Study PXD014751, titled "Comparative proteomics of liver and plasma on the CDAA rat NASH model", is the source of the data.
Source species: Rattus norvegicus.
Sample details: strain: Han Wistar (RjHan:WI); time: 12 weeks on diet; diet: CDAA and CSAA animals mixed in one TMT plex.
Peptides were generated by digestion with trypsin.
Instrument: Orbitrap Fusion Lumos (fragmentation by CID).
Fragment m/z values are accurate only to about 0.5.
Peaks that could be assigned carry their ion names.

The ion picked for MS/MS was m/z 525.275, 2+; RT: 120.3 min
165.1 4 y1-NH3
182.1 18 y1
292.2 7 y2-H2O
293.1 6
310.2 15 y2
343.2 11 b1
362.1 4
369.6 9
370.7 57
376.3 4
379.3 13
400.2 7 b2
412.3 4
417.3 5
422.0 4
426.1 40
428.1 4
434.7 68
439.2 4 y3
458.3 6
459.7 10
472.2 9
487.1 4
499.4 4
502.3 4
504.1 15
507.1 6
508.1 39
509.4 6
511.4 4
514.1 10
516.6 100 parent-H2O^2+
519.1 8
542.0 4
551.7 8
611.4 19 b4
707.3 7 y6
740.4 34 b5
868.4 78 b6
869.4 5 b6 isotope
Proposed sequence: [TMT6plex]-LGPNEQY, probability 0.99
Modifications: a TMT 6/10/11-plex tag on the N-terminus; Chemical formula: C44[13C]4H73N10[15N]O15; Theoretical neutral mass: 1048.5392 Da; Share of listed intensity explained: 47%; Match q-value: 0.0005; Measured neutral mass: 1048.535 Da; Order not fixed by the main ion series: P3-N4